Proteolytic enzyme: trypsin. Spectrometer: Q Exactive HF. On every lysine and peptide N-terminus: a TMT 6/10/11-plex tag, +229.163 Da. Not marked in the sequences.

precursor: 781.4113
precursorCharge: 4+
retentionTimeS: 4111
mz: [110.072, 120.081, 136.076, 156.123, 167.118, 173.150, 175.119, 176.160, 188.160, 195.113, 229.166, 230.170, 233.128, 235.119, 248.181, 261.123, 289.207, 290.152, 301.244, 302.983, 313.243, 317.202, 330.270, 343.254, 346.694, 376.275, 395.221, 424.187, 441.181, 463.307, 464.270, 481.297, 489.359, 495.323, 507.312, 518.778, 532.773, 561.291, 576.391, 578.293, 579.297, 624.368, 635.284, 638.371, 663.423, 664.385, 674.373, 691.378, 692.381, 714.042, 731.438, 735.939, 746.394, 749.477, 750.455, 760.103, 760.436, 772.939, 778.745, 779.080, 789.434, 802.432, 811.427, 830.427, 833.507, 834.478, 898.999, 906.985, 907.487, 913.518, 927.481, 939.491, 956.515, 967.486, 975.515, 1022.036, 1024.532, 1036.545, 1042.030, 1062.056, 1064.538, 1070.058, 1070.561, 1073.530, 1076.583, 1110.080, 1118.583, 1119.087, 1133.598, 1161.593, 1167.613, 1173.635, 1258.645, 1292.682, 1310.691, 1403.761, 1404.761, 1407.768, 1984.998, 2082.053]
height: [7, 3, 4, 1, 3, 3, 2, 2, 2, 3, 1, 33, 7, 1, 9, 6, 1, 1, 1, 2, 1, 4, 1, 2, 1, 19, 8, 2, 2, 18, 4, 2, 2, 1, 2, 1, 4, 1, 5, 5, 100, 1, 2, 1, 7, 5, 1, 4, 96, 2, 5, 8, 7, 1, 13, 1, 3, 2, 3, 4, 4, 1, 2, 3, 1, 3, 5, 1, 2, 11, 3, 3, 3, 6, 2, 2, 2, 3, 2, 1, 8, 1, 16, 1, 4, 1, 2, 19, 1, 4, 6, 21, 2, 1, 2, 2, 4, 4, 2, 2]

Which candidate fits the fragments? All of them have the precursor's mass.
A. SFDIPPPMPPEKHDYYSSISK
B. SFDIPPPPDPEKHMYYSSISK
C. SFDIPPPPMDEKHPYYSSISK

SFDIPPPPMDEKHPYYSSISK, candidate C. b and y ions that find a matching peak: 19 for A, 20 for B and 26 for C.

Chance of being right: 0.99
Peak assignments:
| m/z | ion |
|---|---|
| 110.072 | immonium H |
| 120.081 | immonium F |
| 136.076 | immonium Y |
| 167.118 | int. PP-CO |
| 195.113 | int. PP |
| 230.170 | tag ion |
| 233.128 | int. PY-CO |
| 235.119 | int. HP |
| 261.123 | int. PY |
| 289.207 | a1 |
| 317.202 | b1 |
| 376.275 | y1 |
| 424.187 | int. PYY |
| 441.181 | int. PPMD |
| 463.307 | y2 |
| 464.270 | b2 |
| 495.323 | int. KH |
| 561.291 | b3-H2O |
| 576.391 | y3 |
| 579.297 | b3 |
| 624.368 | int. EKH |
| 635.284 | int. PPPPMD |
| 663.423 | y4 |
| 664.385 | a4 |
| 674.373 | b4-H2O |
| 692.381 | b4 |
| 714.042 | y14 3+ |
| 746.394 | y15 3+ |
| 750.455 | y5 |
| 778.745 | y16 3+ |
| 779.080 | y16 3+ M+1 |
| 789.434 | b5 |
| 830.427 | int. PMDEK |
| 834.478 | y10 2+ |
| 898.999 | y11 2+ |
| 906.985 | b12 2+ |
| 907.487 | b12 2+ M+1 |
| 913.518 | y6 |
| 927.481 | int. PPMDEK |
| 956.515 | y12 2+ |
| 967.486 | int. PMDEKH |
| 975.515 | b13 2+ |
| 1022.036 | y13 2+ |
| 1062.056 | y14-NH3 2+ |
| 1070.561 | y14 2+ |
| 1076.583 | y7 |
| 1110.080 | y15-H2O 2+ |
| 1119.087 | y15 2+ |
| 1167.613 | y16 2+ |
| 1173.635 | y8 |
| 1292.682 | y9-H2O |
| 1310.691 | y9 |